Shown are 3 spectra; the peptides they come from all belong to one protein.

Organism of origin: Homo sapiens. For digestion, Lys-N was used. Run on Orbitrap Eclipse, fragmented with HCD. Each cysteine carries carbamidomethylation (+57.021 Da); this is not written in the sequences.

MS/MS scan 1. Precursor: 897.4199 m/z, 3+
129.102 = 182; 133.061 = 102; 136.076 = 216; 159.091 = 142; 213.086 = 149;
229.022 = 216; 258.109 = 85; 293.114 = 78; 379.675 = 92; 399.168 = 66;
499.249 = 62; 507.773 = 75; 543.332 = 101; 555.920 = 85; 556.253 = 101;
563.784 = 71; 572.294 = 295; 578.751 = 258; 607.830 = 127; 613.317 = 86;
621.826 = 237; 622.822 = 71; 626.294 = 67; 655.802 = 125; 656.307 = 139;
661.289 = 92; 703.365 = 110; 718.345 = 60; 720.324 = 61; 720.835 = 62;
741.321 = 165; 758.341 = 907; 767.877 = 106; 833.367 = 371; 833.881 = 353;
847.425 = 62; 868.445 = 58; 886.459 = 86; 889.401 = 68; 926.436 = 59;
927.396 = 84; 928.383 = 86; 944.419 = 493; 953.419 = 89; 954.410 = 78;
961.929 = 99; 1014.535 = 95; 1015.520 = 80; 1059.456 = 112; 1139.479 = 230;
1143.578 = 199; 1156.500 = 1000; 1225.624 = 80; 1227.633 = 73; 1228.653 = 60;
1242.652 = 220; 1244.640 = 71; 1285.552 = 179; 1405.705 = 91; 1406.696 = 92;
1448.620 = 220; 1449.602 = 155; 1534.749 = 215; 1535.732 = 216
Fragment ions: 133.061 y1+ | 661.289 y6+ | 758.341 y7+ | 379.675 y7++ | 944.419 y8+ | 1059.456 y9+ | 1156.500 y10+ | 578.751 y10++ | 1285.552 y11+ | 1448.620 y12+ | 129.102 b2++ | 1014.535 b8+ | 507.773 b8++ | 1143.578 b9+ | 572.294 b9++ | 1242.652 b10+ | 621.826 b10++ | 1405.705 b11+ | 703.365 b11++ | 1534.749 b12+ | 767.877 b12++ | 741.321 y7-NH3+ | 927.396 y8-NH3+ | 1139.479 y10-NH3+ | 563.784 b9-NH3++ | 1225.624 b10-NH3+ | 613.317 b10-NH3++ | 213.086 int. PD | 258.109 int. QE | 293.114 int. YE | 399.168 int. PDW | 136.076 Imm-Y | 159.091 Imm-W
Plausible peptides:
1. KKLNECLQEVYEPDWPGRDEAN: confident, 99%

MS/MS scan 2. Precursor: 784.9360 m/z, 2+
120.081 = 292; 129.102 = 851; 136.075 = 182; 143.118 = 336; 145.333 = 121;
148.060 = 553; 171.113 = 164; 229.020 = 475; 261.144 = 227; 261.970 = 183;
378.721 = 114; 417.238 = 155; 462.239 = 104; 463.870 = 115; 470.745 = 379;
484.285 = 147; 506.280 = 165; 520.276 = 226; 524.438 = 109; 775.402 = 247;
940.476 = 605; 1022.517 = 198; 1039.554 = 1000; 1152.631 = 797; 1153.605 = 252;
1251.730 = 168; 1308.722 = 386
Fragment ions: 148.060 y1+ | 261.144 y2+ | 417.238 y4+ | 484.285 b4+ | 940.476 b8+ | 470.745 b8++ | 1039.554 b9+ | 520.276 b9++ | 1152.631 b10+ | 1308.722 b12+ | 462.239 b8-NH3++ | 1022.517 b9-NH3+ | 143.118 int. GL-CO | 171.113 int. GL
Plausible peptides:
1. KLNQNLNDVLVGLE: confident, 99%

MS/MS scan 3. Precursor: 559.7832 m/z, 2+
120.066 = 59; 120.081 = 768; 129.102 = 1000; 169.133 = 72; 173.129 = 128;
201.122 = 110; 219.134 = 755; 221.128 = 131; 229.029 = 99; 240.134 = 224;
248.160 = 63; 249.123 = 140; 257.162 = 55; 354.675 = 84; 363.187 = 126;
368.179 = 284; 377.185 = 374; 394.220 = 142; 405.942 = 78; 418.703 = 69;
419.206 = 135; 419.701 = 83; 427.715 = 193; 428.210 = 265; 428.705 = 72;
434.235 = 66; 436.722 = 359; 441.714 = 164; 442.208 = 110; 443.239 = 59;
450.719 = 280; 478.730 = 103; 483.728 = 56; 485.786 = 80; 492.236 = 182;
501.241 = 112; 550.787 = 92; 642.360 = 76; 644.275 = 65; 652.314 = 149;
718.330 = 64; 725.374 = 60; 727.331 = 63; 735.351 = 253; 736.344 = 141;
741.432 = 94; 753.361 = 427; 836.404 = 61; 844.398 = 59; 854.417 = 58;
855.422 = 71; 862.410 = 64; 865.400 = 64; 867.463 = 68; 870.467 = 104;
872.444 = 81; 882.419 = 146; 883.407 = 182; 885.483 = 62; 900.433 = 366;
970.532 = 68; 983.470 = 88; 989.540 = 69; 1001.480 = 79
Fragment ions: 219.134 y2+ | 862.410 y8+ | 257.162 b2+ | 394.220 b3+ | 652.314 b6+ | 753.361 b7+ | 377.185 b7++ | 900.433 b8+ | 450.719 b8++ | 1001.480 b9+ | 501.241 b9++ | 201.122 y2-H2O+ | 844.398 y8-H2O+ | 240.134 b2-NH3+ | 735.351 b7-H2O+ | 736.344 b7-NH3+ | 368.179 b7-H2O++ | 882.419 b8-H2O+ | 883.407 b8-NH3+ | 441.714 b8-H2O++ | 442.208 b8-NH3++ | 983.470 b9-H2O+ | 492.236 b9-H2O++ | 221.128 int. TF-CO | 249.123 int. TF | 120.081 Imm-F
Plausible peptides:
1. KQHGSNTFTV: confident, 99%

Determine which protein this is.
Myc box-dependent-interacting protein 1 (BIN1, O00499).

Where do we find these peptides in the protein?
KKLNECLQEVYEPDWPGRDEAN (80-101), KLNQNLNDVLVGLE (258-271), KQHGSNTFTV (272-281).

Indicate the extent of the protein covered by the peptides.
8% of the protein: 46 of 593 residues.